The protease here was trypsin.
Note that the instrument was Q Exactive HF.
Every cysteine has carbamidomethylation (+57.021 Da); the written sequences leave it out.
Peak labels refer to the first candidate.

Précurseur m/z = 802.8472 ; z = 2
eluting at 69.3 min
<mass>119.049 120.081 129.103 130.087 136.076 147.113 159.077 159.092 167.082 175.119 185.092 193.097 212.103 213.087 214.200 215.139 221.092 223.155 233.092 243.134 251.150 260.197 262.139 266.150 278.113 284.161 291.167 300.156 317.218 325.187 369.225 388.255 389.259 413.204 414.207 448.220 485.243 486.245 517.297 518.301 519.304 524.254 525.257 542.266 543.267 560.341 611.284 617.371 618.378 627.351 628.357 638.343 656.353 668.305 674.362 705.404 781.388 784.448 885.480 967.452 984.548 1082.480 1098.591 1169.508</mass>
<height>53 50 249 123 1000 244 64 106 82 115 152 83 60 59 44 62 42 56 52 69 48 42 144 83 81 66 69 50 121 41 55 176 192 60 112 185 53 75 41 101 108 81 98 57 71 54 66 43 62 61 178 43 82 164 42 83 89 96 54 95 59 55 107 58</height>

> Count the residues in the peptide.
Number of residues: 14.

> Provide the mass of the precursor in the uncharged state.
Result 1603.680 Da; calc: (m/z − 1.00728) × 2.

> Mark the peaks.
[(147.11, "y1 +K"), (262.14, "y2 +D"), (448.22, "y3 +W"), (611.28, "y4 +Y"), (668.31, "y5 +G"), (781.39, "y6 +L"), (967.45, "y8 +GE"), (1082.48, "y9 +D"), (1169.51, "y10 +S"), (159.08, "b2 +TG"), (129.10, "y1-H2O"), (130.09, "y1-NH3"), (300.16, "int. GEL"), (136.08, "imm Y"), (159.09, "imm W")]

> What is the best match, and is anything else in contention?
- TGYNSDGELGYWDK - almost certain

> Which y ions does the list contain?
y1, y2, y3, y4, y5, y6, y8, y9 and y10.

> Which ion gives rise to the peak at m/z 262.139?
Peak at m/z 262.139, assigned y2: the last 2 residues (DK), charge 1+.